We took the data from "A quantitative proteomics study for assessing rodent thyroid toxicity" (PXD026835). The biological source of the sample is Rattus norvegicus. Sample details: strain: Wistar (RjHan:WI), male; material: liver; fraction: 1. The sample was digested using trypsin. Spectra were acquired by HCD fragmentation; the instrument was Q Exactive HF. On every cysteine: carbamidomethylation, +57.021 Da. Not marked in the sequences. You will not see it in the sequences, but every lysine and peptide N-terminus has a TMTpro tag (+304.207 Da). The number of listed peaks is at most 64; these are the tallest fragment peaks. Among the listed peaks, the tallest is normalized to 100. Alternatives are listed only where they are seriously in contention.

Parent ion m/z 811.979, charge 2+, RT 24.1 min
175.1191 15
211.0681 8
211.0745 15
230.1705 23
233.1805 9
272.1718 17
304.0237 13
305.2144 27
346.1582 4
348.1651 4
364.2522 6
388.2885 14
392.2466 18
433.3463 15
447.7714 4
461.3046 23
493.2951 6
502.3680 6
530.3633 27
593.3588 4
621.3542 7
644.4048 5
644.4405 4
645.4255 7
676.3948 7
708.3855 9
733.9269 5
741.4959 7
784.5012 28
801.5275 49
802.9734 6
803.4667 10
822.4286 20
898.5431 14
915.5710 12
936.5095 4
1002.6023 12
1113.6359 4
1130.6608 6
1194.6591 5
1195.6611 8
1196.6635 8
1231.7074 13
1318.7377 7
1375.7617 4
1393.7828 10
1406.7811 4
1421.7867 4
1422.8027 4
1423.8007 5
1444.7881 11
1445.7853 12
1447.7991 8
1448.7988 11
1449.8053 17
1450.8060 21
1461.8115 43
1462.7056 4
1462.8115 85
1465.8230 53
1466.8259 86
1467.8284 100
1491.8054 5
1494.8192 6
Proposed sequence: STQSNPKPR
Estimated confidence: 99%
PTMs: only the fixed ones; Formula: C57[13C]14H121N17[15N]4O21; Intensity explained: 29%; Bonds covered: 7 of 8; From protein: Fumarylacetoacetase (Fah, P25093); Organism: Rattus norvegicus; Precursor neutral mass: 1621.943 Da; Termini: one end was not made by the enzyme
Ions assigned:
m/z 175.1191: y1
m/z 272.1718: y2
m/z 305.2144: whole tag
m/z 364.2522: a1
m/z 392.2466: b1
m/z 493.2951: b2
m/z 593.3588: a3
m/z 621.3542: b3
m/z 644.4048: NPK internal
m/z 676.3948: b7 2+
m/z 708.3855: b4
m/z 784.5012: y4-NH3
m/z 801.5275: y4
m/z 802.9734: parent-H2O 2+
m/z 803.4667: parent-NH3 2+
m/z 822.4286: b5
m/z 898.5431: y5-NH3
m/z 915.5710: y5
m/z 1002.6023: y6
m/z 1113.6359: y7-NH3
m/z 1130.6608: y7
m/z 1231.7074: y8